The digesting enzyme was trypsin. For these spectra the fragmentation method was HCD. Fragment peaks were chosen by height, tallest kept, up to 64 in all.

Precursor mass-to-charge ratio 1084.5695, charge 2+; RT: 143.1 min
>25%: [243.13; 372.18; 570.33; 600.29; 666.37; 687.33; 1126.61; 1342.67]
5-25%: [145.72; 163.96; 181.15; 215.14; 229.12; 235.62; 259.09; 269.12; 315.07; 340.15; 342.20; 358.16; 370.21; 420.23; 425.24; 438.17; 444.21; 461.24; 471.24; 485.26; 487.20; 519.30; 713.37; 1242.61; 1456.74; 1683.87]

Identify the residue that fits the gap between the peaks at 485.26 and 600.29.
The residue mass of aspartate (D) is 115.03, which matches the gap of 115.03.

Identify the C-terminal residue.
K, lysine.

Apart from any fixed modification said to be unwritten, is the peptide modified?
Yes, the peptide is modified: carbamidomethylation on C16.

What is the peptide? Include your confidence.
LEEIDLLTDPSYLFVC(+57.02)LK [90%]

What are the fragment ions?
215.14 a2 | 229.12 internal ID | 243.13 b2 | 259.09 internal EE | 340.15 internal EID-18 | 342.20 internal IDL | 358.16 internal EID | 372.18 b3 | 420.23 y3 | 461.24 internal PSYL | 471.24 internal EIDL | 485.26 b4 | 487.20 internal EEID | 519.30 y4 | 600.29 b5 | 666.37 y5 | 713.37 b6 | 1126.61 y9 | 1342.67 y11 | 1683.87 y14

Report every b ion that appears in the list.
b2, b3, b4, b5 and b6.

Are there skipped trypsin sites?
No missed sites.

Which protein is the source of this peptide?
Phosphoenolpyruvate synthase (B9G79_03615, A0A1Z3N5G4, Bdellovibrio bacteriovorus), residues 611 to 628; the same sequence is also encoded elsewhere (other genes: 3).

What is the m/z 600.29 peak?
The signal at m/z 600.29 corresponds to b5, namely the first 5 residues (LEEID), charge 1+.